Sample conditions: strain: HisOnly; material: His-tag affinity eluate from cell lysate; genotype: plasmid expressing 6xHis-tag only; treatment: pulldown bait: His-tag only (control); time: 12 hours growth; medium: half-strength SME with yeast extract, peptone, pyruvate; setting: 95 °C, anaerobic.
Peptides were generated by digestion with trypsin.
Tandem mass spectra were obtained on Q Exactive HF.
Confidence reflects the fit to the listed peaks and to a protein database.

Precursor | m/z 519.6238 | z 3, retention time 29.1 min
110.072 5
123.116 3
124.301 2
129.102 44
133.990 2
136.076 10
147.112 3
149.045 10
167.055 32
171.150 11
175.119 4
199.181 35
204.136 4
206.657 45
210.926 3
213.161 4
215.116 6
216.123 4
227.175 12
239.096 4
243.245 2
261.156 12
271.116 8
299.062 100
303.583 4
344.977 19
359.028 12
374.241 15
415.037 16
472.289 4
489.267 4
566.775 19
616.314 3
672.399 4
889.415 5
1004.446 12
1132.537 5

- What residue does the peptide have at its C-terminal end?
  Residue: lysine (K).

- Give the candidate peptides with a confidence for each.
  IIVVKDGDEVDLGGK
Estimated probability: 0.99

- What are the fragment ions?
  y1-H2O+ 129.10, y1+ 147.11, a2+ 199.18, y2+ 204.14, b2+ 227.18, y3+ 261.16, y4+ 374.24, y5+ 489.27, y11++ 566.78, y12++ 616.31, y9+ 889.42, y10+ 1004.45, y11+ 1132.54

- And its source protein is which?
  MBL fold hydrolase (PFDSM3638_03460, A0A5C0XNM5), residues 122 to 136.

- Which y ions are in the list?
  y1, y2, y3, y4, y5, y9, y10, y11 and y12.

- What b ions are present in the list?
  b2.

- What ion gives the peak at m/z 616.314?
  The ion y12++ accounts for m/z 616.314: the last 12 residues (VKDGDEVDLGGK), charge 2+.